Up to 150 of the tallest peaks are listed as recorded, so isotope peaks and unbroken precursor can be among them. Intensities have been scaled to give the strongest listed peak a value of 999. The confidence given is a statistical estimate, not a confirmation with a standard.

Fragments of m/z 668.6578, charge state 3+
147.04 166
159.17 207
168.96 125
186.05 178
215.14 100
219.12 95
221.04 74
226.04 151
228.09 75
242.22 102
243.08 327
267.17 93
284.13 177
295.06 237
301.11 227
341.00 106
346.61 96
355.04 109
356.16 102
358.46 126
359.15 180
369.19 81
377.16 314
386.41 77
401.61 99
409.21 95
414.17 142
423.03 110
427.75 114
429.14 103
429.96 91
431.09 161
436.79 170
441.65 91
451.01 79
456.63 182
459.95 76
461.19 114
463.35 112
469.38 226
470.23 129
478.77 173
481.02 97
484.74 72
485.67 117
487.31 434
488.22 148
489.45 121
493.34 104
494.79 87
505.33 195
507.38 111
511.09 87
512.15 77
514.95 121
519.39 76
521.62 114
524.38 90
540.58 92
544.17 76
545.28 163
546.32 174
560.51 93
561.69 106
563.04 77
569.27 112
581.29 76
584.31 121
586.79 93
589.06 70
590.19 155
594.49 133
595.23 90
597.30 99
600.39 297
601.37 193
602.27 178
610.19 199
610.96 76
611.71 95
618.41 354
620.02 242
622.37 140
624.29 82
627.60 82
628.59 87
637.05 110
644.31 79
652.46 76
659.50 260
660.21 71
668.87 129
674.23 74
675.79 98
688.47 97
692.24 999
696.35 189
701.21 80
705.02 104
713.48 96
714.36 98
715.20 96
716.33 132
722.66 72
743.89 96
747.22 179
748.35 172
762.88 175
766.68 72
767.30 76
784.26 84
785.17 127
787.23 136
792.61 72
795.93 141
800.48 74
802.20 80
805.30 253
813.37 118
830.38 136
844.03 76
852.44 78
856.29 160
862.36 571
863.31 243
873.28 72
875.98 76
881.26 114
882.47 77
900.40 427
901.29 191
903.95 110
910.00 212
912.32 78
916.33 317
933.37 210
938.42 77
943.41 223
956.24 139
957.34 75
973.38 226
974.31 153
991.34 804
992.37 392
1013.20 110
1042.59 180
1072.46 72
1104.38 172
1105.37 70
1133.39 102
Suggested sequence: GQDIKN[Deamidated]GWLEDELQTEK - very likely
Mods: deamidation on N6
Chemical formula: C86H134N22O33
Calculated monoisotopic mass: 2002.9484 Da
Explained intensity: 26%
Bonds covered: 12 of 16
Protein: LPXTG-motif cell wall anchor domain protein (HMPREF0389_01750, E8RK80)
Taxon: Filifactor alocis
Residues the ladder does not order: G1-Q2, K5-N6, D11-E12, T15-E16
Identified fragments:
147.04 y1
186.05 b2
301.11 b3
359.15 y3-H2O
377.16 y3
414.17 b4
487.31 y8-H2O 2+ or y4-H2O
505.33 y4
507.38 b9 2+
618.41 y5
674.23 y11 2+
696.35 b7-H2O
714.36 b7
795.93 y13 2+
852.44 y14 2+
862.36 y7
863.31 y7 iso1
900.40 b8
901.29 b8 iso1
910.00 y15 2+
991.34 y8
992.37 y8 iso1

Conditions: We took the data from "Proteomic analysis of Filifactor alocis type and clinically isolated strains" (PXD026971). The sample was taken from Filifactor alocis. Digestion protease: trypsin. How were the spectra acquired? On Orbitrap Fusion, using HCD. Fragments were measured at unit resolution, so match them within 0.5 m/z.